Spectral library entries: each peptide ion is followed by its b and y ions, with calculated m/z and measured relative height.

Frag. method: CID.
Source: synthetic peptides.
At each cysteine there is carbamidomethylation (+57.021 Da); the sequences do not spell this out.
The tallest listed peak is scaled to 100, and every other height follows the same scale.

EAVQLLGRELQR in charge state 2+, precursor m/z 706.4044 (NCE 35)
201.0870 ; intensité 1 [b2]
300.1554 ; intensité 4 [b3]
303.1775 ; intensité 4 [y2]
416.2616 ; intensité 36 [y3]
428.2140 ; intensité 7 [b4]
434.2560 ; intensité 1 [b8^2+]
436.2591 ; intensité 3 [y7^2+]
492.8011 ; intensité 7 [y8^2+]
498.7773 ; intensité 2 [b9^2+]
541.2980 ; intensité 10 [b5]
545.3042 ; intensité 22 [y4]
555.3193 ; intensité 2 [b10^2+]
556.8304 ; intensité 7 [y9^2+]
606.3646 ; intensité 10 [y10^2+]
619.3486 ; intensité 2 [b11^2+]
641.8831 ; intensité 100 [y11^2+]
654.3821 ; intensité 6 [b6]
711.4036 ; intensité 1 [b7]
758.4268 ; intensité 6 [y6]
867.5047 ; intensité 14 [b8]
871.5108 ; intensité 6 [y7]
984.5949 ; intensité 2 [y8]
996.5472 ; intensité 34 [b9]
1109.6313 ; intensité 17 [b10]
1112.6534 ; intensité 1 [y9]
1211.7219 ; intensité 1 [y10]
1237.6899 ; intensité 41 [b11]
1282.7590 ; intensité 1 [y11]

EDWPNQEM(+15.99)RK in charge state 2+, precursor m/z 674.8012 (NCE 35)
245.0768 ; intensité 1 [b2]
303.2139 ; intensité 1 [y2]
354.1789 ; intensité 1 [y5^2+]
411.2003 ; intensité 2 [y6^2+]
431.1561 ; intensité 1 [b3]
450.2493 ; intensité 4 [y3]
459.7267 ; intensité 16 [y7^2+]
528.2089 ; intensité 1 [b4]
552.7664 ; intensité 100 [y8^2+]
579.2919 ; intensité 2 [y4]
601.7484 ; intensité 1 [b9^2+]
610.2798 ; intensité 6 [y9^2+]
707.3505 ; intensité 2 [y5]
770.3104 ; intensité 1 [b6]
821.3934 ; intensité 2 [y6]
899.3530 ; intensité 1 [b7]
918.4462 ; intensité 14 [y7]
1046.3884 ; intensité 1 [b8]
1104.5255 ; intensité 1 [y8]
1202.4895 ; intensité 1 [b9]
1219.5525 ; intensité 1 [y9]

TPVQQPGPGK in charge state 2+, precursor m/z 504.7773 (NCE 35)
147.1128 ; intensité 1 [y1]
199.1077 ; intensité 15 [b2]
204.1343 ; intensité 2 [y2]
228.1343 ; intensité 11 [y5^2+]
298.1761 ; intensité 22 [b3]
301.1870 ; intensité 12 [y3]
356.1928 ; intensité 8 [y7^2+]
358.2085 ; intensité 8 [y4]
405.7271 ; intensité 28 [y8^2+]
426.2347 ; intensité 23 [b4]
454.2534 ; intensité 100 [y9^2+]
455.2613 ; intensité 91 [y5]
554.2933 ; intensité 32 [b5]
583.3198 ; intensité 31 [y6]
651.3461 ; intensité 3 [b6]
708.3675 ; intensité 12 [b7]
711.3784 ; intensité 56 [y7]
805.4203 ; intensité 1 [b8]
810.4468 ; intensité 49 [y8]
862.4418 ; intensité 7 [b9]
907.4996 ; intensité 3 [y9]